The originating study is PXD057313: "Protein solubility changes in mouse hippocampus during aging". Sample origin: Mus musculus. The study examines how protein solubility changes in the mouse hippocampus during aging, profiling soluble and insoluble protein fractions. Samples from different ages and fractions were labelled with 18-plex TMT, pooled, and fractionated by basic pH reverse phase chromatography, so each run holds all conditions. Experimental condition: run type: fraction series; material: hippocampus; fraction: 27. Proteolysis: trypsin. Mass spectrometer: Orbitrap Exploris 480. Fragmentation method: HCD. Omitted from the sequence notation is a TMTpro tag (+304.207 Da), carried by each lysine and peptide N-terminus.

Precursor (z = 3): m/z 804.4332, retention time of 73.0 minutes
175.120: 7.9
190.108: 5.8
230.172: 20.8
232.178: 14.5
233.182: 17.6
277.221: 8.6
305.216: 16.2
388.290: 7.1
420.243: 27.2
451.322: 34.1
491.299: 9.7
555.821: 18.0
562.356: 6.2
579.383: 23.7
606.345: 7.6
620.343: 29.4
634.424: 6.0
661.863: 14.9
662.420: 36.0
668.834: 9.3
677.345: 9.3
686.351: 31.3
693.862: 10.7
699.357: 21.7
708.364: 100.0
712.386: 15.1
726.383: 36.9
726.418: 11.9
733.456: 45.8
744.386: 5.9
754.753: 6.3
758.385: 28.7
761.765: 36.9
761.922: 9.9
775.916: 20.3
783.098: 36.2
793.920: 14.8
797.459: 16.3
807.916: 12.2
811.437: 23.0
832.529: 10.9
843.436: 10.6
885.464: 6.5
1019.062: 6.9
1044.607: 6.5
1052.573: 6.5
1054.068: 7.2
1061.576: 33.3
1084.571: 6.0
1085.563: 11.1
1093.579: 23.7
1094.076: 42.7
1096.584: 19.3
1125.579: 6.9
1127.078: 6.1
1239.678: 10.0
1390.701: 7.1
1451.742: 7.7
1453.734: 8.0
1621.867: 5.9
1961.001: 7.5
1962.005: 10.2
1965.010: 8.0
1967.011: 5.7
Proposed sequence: DKEEEM(+15.99)EVAM(+15.99)QK
Match confidence: very strong
Precursor error: +9.8 ppm | Share of listed intensity explained: 37% | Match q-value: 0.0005 | Protein: Serine/threonine-protein kinase MRCK beta (Cdc42bpb, Q7TT50) | Residues: 600-611 | Order taken from the database: K2-E3
Fragment ions:
- 305.22: cleaved tag
- 420.24: b1
- 451.32: y1
- 491.30: b3++
- 555.82: b4++
- 562.36: y2-NH3
- 579.38: y2
- 620.34: b5++
- 662.42: y3-CH4SO
- 693.86: b6++
- 726.42: y3
- 733.46: y4-CH4SO
- 758.39: b7++
- 783.10: precursor-CH4SO+++
- 797.46: y4
- 807.92: b8++
- 832.53: y5-CH4SO
- 843.44: b9++
- 1239.68: b5
- 1621.87: b9-CH4SO